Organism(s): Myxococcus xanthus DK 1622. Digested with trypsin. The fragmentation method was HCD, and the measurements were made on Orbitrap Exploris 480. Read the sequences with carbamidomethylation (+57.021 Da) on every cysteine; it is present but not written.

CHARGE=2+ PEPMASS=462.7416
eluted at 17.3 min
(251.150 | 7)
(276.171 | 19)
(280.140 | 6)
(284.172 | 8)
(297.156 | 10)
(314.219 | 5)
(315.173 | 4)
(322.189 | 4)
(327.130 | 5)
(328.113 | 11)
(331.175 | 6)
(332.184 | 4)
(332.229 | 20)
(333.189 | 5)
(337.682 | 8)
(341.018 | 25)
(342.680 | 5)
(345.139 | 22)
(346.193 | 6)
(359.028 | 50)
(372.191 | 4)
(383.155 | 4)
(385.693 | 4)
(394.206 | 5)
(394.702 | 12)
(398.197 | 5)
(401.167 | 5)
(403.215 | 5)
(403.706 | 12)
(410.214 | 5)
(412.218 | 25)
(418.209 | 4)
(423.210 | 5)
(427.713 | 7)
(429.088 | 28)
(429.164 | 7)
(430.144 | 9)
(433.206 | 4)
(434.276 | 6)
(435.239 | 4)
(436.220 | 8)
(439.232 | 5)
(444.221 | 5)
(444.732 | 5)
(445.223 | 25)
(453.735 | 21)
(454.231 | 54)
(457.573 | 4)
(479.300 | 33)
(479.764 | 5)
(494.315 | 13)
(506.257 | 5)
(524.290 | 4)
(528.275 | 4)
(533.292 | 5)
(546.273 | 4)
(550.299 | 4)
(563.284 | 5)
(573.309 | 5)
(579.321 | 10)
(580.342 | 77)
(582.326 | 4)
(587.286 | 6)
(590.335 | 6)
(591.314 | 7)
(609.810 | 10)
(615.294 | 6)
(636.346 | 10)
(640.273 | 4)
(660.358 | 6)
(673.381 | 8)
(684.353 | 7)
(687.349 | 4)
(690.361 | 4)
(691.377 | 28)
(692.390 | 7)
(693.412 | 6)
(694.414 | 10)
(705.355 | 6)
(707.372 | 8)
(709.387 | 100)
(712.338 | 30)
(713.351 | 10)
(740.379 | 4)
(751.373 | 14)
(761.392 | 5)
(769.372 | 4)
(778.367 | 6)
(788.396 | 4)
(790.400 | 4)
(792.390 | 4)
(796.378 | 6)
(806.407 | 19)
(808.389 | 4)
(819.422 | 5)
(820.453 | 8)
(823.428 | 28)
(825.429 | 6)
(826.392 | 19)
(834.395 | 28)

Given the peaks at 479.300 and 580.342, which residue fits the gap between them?
The residue matching the gap of 101.042 is threonine (T), residue mass 101.048.

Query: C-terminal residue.
Lysine, i.e. K.

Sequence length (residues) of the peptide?
The peptide has 8 residues.

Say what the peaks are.
* 332.229 = y(3)
* 479.300 = y(4)
* 580.342 = y(5)
* 709.387 = y(6)
* 823.428 = y(7)
* 412.218 = y(7)^2
* 345.139 = b(3)
* 778.367 = b(7)
* 314.219 = y(3)-H2O
* 691.377 = y(6)-H2O
* 346.193 = y(6)-H2O^2
* 806.407 = y(7)-NH3
* 403.215 = y(7)-H2O^2
* 403.706 = y(7)-NH3^2
* 327.130 = b(3)-H2O
* 328.113 = b(3)-NH3
* 429.164 = b(4)-NH3
* 453.735 = precursor-H2O^2
* 454.231 = precursor-NH3^2
* 276.171 = internal FK
* 333.189 = internal FKG
* 506.257 = internal ETFK

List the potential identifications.
TNETFKGK
Conf.: secure, 99%

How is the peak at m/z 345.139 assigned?
m/z 345.139 is due to b(3), that is, the first 3 residues (TNE), charge 1+.

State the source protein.
Alkyl hydroperoxide reductase C (ahpC, Q1DC07), residues 29 to 36.